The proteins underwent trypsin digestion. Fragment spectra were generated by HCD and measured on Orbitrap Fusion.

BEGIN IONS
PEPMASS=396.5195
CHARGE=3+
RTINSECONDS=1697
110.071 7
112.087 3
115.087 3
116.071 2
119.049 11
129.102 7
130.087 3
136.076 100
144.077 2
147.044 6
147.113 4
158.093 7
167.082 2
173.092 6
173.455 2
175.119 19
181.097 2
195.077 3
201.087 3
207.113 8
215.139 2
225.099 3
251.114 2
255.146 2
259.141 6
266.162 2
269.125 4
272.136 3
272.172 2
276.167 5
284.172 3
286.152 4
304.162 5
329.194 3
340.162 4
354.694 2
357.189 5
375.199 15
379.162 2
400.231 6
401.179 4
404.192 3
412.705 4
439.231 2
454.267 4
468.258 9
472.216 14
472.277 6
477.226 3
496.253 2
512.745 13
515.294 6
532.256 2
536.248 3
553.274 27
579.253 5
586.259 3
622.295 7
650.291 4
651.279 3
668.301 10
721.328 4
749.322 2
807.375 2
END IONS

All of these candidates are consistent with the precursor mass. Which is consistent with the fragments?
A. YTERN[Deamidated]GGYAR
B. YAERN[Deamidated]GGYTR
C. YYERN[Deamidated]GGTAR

B, that is, YAERN[Deamidated]GGYTR. b and y ions with a match: 2 for A, 10 for B and 2 for C.

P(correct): 99%
Peak identities: Imm-R-NH3 at 112.087, Imm-Y at 136.076, y1-NH3 at 158.093, int. AE-CO at 173.092, y1 at 175.119, int. AE at 201.087, a2 at 207.113, y2-NH3 at 259.141, int. RN[Deamidated] at 272.136, y2 at 276.167, int. ER at 286.152, int. AER at 357.189, int. GGYT at 379.162, int. ERN[Deamidated] at 401.179, y7-NH3++ at 404.192, y7++ at 412.705, y3 at 439.231, int. AERN[Deamidated] at 472.216, y8++ at 477.226, y4 at 496.253, y9++ at 512.745, y5-NH3 at 536.248, y5 at 553.274, y6-H2O at 650.291, y6-NH3 at 651.279, y6 at 668.301, a7 at 721.328, b7 at 749.322, y7-NH3 at 807.375